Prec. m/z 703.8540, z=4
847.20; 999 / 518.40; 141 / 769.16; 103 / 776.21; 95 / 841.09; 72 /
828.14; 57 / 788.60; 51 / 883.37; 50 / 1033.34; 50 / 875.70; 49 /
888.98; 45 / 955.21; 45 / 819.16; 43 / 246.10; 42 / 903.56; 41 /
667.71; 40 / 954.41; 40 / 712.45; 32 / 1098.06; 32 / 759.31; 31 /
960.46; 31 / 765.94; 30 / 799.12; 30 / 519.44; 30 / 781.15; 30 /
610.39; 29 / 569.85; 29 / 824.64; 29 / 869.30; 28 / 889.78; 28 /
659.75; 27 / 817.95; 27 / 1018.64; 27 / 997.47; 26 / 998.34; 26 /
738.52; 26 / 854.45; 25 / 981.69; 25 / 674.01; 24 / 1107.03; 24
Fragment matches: y(4) 518.40, y(7) +NGV 788.60, y(8) +D 903.56, y(9) +D 1018.64, y(13) 2+ 776.21, y(17) 2+ 1033.34, b(13) 2+ 769.16, b(16) 2+ +QKD 955.21, a(2) 246.10, y(22) 3+ or b(22) 3+ 847.20, y(4) isotope 519.44
Best match: C(cam)IGGVIFFHETLYQKDDNGVPFVR at M+1
Est. probability: 0.60
Could also be: C(cam)IGGVIFFHETLYQ(deam)KDDNGVPFVR (0.20); C(cam)IGGVIFFHETLYQKDDN(deam)GVPFVR (0.05)
Source protein: Fructose-bisphosphate aldolase (ALDOC, A0A3S5ZPB0); Residues: 219-242; Observed mass: 2811.387 Da (M+1 peak)

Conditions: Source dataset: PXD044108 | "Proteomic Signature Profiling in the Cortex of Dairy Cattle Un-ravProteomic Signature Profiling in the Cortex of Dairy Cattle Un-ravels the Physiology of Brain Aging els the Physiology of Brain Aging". Sampled organism(s): Bos taurus. The sample: material: brain cortex; health: healthy; treatment: aged (16-24 years). The digest was prepared with trypsin. The instrument was LTQ Orbitrap, and the fragmentation method was CID. Fragment m/z values are accurate only to about 0.5.